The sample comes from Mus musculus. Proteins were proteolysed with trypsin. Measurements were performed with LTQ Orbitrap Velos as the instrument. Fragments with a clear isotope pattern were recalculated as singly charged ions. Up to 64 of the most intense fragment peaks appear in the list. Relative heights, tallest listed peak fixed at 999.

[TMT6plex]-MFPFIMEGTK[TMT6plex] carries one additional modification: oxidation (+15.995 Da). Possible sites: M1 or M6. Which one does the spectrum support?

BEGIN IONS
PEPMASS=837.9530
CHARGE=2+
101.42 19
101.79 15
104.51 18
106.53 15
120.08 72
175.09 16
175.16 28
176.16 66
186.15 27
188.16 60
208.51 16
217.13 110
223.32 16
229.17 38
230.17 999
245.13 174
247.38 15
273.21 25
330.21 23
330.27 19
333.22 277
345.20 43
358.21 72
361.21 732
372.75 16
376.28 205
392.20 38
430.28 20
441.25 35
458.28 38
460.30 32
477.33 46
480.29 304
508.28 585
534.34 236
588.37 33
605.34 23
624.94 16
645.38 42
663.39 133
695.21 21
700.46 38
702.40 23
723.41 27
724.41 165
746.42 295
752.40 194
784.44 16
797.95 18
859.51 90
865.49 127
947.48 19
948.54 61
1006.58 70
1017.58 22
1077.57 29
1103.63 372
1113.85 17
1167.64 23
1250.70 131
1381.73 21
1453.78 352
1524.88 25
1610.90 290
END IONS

The modification must be on M6, not on M1, to fit b1 at 361.21, b2 at 508.28 and b4 at 752.40. The site is M6, and the peptide is written [TMT6plex]-MFPFIM[Oxidation]EGTK[TMT6plex].

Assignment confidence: 0.99
Labelled peaks:
120.08	immonium F
217.13	int. FP-CO
230.17	tag ion
245.13	int. FP
333.22	a1
358.21	int. PFI
361.21	b1
376.28	y1
392.20	int. FPF
460.30	y2-NH3
477.33	y2
480.29	a2
508.28	b2
534.34	y3
605.34	b3
645.38	y4-H2O
663.39	y4
724.41	a4
746.42	y5-CH4SO
752.40	b4
859.51	y6-CH4SO
865.49	b5
1006.58	y7-CH4SO
1077.57	b7-CH4SO
1103.63	y8-CH4SO
1167.64	y8
1250.70	y9-CH4SO